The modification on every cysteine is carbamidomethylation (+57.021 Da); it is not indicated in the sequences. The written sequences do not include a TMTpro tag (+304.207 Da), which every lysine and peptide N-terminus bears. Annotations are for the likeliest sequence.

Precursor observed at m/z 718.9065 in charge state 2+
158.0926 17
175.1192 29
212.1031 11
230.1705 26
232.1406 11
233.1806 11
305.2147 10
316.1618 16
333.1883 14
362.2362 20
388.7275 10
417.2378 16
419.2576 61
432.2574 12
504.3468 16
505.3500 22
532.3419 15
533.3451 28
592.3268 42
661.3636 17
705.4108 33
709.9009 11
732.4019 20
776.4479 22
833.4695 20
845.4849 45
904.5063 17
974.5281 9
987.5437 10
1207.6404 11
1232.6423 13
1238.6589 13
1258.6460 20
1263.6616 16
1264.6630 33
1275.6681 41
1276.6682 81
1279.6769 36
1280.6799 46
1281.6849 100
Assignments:
175.1192,y1
232.1406,y2
333.1883,y3
432.2574,y4
661.3636,y7
732.4019,y8
845.4849,y9
974.5281,y10
362.2362,b1
592.3268,b3
705.4108,b4
776.4479,b5
833.4695,b6
904.5063,b7
158.0926,y1-NH3
316.1618,y3-NH3
987.5437,b8-H2O
709.9009,prec-H2O++
305.2147,cleaved tag
Rank 1: GTELAGATVTGR
ID confidence: firm, 99%
Modifications: only the fixed ones
Formula: C54[13C]7H106N16[15N]2O21
Theoretical neutral mass: 1435.7955 Da
Mass error: +2.0 ppm
Explained intensity: 38%
Bond coverage: 11 of 11
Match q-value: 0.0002
Protein: Solute carrier family 22 member 23 (Slc22a23, Q9QZG1)
Protein positions: 134-145
Neutral mass: 1435.798 Da
Residues the ladder does not order: none

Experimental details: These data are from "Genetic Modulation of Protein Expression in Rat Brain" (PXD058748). Taxon: Rattus norvegicus. Proteolysis: trypsin. Which instrument and fragmentation? Orbitrap Fusion and HCD.